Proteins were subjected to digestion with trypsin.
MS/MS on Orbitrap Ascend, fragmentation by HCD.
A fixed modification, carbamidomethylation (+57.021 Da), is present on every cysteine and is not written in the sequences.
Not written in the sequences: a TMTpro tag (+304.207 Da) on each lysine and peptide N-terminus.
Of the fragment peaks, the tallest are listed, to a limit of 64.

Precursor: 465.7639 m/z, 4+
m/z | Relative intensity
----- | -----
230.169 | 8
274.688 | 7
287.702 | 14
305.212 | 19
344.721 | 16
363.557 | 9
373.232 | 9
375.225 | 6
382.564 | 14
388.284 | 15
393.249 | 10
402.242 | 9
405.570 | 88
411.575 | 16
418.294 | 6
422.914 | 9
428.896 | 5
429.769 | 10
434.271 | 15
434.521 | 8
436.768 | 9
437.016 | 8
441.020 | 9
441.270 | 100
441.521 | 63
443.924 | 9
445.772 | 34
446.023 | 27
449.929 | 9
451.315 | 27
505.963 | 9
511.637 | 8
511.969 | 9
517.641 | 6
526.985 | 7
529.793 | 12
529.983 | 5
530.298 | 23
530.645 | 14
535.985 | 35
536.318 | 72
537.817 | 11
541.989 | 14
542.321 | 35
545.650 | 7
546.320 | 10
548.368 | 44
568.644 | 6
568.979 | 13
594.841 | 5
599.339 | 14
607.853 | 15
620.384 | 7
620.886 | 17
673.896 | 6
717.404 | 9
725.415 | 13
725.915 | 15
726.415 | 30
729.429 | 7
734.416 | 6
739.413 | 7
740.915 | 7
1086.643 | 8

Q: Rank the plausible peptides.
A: IRNPFRGS(ph)PK
Estimated probability: 99%
Not ruled out: none in contention

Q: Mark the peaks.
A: 274.69 y2 2+; 287.70 b2 2+; 305.21 intact tag; 344.72 b3 2+; 363.56 b6 3+; 382.56 b7 3+; 393.25 b4 2+; 418.29 b1; 441.27 prec-H3PO4 4+; 441.52 prec-H3PO4 4+ isotope; 451.32 y1; 536.32 b6-NH3 2+; 537.82 y7-H3PO4 2+; 548.37 y2; 594.84 y8-H3PO4 2+; 607.85 b8-H3PO4 2+